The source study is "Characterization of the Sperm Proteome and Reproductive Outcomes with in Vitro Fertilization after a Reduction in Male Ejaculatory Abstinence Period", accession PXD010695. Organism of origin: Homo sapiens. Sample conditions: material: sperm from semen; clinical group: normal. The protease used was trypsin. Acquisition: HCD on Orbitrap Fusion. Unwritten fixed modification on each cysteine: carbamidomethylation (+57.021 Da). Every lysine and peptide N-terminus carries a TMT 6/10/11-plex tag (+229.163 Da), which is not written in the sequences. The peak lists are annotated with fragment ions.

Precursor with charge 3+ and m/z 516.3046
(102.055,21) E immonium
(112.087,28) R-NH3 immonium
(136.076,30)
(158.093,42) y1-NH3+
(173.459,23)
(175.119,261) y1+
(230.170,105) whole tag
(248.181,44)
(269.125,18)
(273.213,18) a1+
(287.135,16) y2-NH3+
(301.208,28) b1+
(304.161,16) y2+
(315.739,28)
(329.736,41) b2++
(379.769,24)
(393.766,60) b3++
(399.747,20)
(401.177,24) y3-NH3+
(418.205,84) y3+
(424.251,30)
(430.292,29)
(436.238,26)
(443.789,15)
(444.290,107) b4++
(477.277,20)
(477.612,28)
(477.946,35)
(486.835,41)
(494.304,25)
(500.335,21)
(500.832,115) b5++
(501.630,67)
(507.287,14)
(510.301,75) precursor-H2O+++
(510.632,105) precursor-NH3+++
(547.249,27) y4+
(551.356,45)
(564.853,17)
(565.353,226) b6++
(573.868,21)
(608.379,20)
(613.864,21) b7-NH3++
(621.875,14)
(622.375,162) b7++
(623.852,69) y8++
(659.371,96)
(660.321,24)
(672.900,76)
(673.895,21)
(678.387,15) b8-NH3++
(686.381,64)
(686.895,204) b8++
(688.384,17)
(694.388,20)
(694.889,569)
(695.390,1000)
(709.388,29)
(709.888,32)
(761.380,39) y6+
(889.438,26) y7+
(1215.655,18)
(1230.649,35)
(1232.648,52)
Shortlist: {"AKQTLENER": "near certain"}
Elemental formula: C60[13C]8H117N17[15N]2O21
Intensity explained: 42%
Protein match: Myosin-9 (MYH9, P35579)
Location: 1218-1226